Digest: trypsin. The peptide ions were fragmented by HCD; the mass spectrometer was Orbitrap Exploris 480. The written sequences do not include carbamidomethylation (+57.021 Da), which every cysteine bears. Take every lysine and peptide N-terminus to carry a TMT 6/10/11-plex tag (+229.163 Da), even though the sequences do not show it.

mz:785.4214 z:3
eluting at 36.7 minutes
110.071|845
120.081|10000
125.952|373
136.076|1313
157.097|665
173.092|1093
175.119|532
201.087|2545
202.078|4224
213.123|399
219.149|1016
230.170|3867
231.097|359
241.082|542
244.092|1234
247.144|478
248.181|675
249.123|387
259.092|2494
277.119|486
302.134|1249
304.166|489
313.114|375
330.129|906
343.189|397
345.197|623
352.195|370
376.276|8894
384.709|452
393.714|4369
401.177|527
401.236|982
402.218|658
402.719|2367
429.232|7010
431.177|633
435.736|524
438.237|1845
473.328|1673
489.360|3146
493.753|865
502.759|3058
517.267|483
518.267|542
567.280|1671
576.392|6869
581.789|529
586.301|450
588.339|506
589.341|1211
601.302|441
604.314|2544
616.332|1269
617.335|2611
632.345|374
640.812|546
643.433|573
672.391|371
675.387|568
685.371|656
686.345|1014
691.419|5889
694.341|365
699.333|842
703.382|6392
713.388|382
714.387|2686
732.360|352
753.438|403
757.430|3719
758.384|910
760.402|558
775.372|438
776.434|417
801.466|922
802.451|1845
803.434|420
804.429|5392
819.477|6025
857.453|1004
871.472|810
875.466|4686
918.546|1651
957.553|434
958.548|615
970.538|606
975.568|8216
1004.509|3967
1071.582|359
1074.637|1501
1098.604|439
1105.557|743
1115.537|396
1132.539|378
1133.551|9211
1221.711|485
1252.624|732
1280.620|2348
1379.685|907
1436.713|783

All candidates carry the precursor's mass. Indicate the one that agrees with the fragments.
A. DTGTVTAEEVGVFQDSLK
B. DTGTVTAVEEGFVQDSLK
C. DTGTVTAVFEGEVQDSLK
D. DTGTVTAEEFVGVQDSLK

(D)
Matching b and y ions: 13 for A, 12 for B, 13 for C and 19 for D.

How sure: 0.99
Annotation: 120.081 (Imm-F); 157.097 (int. VG); 173.092 (int. TA); 201.087 (int. AE); 219.149 (int. FV-CO); 230.170 (intact tag); 231.097 (int. EE-CO); 241.082 (int. EE-H2O); 244.092 (int. QD); 247.144 (int. FV); 249.123 (int. EF-CO); 259.092 (int. EE); 277.119 (int. EF); 302.134 (int. TAE); 304.166 (int. FVG); 330.129 (int. AEE); 345.197 (b1); 376.276 (y1); 401.236 (y5-H2O++); 431.177 (int. TAEE); 489.360 (y2); 576.392 (y3); 586.301 (b4-H2O); 604.314 (b4); 675.387 (a5); 685.371 (b5-H2O); 691.419 (y4); 703.382 (b5); 776.434 (a6); 801.466 (y5-H2O); 802.451 (y5-NH3); 804.429 (b6); 819.477 (y5); 857.453 (b7-H2O); 875.466 (b7); 918.546 (y6); 957.553 (y7-H2O); 958.548 (y7-NH3); 975.568 (y7); 1004.509 (b8); 1074.637 (y8); 1105.557 (a9); 1115.537 (b9-H2O); 1133.551 (b9); 1221.711 (y9); 1252.624 (a10); 1280.620 (b10); 1379.685 (b11); 1436.713 (b12)